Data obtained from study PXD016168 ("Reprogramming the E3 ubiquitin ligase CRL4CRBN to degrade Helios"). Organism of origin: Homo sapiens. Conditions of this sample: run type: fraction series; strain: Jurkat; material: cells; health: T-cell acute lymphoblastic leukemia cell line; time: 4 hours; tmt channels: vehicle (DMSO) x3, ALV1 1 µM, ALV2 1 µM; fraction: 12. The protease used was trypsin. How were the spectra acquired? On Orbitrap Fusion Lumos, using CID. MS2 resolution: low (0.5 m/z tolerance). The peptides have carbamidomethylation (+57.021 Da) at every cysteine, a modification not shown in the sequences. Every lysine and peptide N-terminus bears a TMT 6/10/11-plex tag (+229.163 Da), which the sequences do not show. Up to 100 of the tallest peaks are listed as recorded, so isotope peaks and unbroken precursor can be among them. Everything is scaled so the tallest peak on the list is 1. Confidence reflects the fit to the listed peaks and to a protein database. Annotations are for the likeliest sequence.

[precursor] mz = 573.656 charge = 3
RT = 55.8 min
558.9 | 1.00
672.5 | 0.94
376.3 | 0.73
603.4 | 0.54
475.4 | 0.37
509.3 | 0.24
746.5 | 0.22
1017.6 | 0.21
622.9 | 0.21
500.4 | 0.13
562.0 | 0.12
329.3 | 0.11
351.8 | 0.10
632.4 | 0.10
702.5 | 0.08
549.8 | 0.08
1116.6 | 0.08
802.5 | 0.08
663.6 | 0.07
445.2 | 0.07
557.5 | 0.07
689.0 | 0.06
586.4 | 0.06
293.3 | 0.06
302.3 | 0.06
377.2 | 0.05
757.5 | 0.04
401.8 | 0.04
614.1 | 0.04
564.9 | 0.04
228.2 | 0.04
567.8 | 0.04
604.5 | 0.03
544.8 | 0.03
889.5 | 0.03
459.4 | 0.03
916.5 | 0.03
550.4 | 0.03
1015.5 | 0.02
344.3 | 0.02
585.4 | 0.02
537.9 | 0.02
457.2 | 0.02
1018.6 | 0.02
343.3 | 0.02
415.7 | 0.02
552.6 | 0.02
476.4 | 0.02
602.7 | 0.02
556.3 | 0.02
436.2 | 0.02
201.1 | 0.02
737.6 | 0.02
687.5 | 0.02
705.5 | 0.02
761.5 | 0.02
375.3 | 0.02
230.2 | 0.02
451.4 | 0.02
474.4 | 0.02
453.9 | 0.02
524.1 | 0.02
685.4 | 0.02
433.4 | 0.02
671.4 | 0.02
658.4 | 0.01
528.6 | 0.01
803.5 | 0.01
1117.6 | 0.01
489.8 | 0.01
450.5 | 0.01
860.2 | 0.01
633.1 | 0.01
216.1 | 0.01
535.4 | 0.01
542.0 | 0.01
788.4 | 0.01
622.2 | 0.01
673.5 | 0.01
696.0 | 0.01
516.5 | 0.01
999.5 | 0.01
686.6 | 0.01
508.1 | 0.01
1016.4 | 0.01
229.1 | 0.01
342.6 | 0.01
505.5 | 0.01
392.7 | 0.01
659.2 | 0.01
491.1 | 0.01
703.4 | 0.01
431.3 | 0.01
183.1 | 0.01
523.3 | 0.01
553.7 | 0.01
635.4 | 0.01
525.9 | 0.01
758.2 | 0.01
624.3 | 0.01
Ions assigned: 376.3 y1, 475.4 y2, 603.4 y3, 302.3 y3^2, 702.5 y4, 351.8 y4^2, 459.4 y6^2, 329.3 b1, 802.5 b5, 401.8 b5^2, 889.5 b6, 445.2 b6^2, 1017.6 b7, 509.3 b7^2, 1116.6 b8, 558.9 b8^2, 622.9 b9^2, 672.5 b10^2, 585.4 y3-18, 500.4 b7-18^2, 549.8 b8-18^2, 377.2 y1 iso1, 476.4 y2 iso1, 604.5 y3 iso1, 703.4 y4 iso1, 803.5 b5 iso1, 1018.6 b7 iso1, 1117.6 b8 iso1
Match: VPCTDSQVQVK
Probability correct: 0.99
PTMs: only the fixed ones; Formula: C68[13C]8H129N17[15N]2O23S; Theoretical neutral mass: 1717.9439 Da; Bonds covered: 7 of 10; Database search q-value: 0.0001; Protein: ZZ-type zinc finger-containing protein 3 (ZZZ3, Q8IYH5)